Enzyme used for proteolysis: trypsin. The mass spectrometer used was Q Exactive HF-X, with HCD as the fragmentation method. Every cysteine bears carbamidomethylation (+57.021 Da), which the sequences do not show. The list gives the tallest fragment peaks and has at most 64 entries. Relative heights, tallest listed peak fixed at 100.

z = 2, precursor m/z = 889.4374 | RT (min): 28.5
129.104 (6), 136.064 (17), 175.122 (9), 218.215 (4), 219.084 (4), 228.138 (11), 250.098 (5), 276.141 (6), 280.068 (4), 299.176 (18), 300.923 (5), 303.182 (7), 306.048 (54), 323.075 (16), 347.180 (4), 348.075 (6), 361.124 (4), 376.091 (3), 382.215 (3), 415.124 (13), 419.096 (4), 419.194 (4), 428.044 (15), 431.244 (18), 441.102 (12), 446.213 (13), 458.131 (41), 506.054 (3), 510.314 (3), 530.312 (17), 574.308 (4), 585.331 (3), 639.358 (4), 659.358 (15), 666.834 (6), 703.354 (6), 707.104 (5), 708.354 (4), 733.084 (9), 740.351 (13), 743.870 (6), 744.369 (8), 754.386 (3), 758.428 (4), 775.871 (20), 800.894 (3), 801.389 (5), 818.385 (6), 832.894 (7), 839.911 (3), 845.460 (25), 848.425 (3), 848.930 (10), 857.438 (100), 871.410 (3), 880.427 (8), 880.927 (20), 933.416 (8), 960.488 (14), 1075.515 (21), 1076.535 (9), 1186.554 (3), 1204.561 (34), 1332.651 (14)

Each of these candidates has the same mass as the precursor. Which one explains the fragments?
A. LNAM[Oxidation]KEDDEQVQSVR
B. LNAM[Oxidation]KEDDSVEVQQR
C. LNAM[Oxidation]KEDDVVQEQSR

Candidate B: LNAM[Oxidation]KEDDSVEVQQR.

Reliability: very high, 99%
Peak assignments: 175.122 [y1]; 219.084 [int AM[Oxidation]]; 228.138 [b2]; 276.141 [int M[Oxidation]K]; 299.176 [b3]; 303.182 [y2]; 347.180 [int AM[Oxidation]K]; 382.215 [b4-CH4SO]; 431.244 [y3]; 446.213 [b4]; 510.314 [b5-CH4SO]; 530.312 [y4]; 574.308 [b5]; 639.358 [b6-CH4SO]; 659.358 [y5]; 666.834 [y11^2]; 703.354 [b6]; 708.354 [y12-CH4SO^2]; 740.351 [y12^2]; 743.870 [y13-CH4SO^2]; 744.369 [y13-CH4SO^2+i]; 754.386 [b7-CH4SO]; 758.428 [y6]; 775.871 [y13^2]; 800.894 [y14-CH4SO^2]; 801.389 [y14-CH4SO^2+i]; 818.385 [b7]; 832.894 [y14^2]; 845.460 [y7]; 857.438 [precursor-CH4SO^2]; 880.427 [precursor-H2O^2]; 880.927 [precursor-NH3^2]; 933.416 [b8]; 960.488 [y8]; 1075.515 [y9]; 1186.554 [y10-H2O]; 1204.561 [y10]; 1332.651 [y11]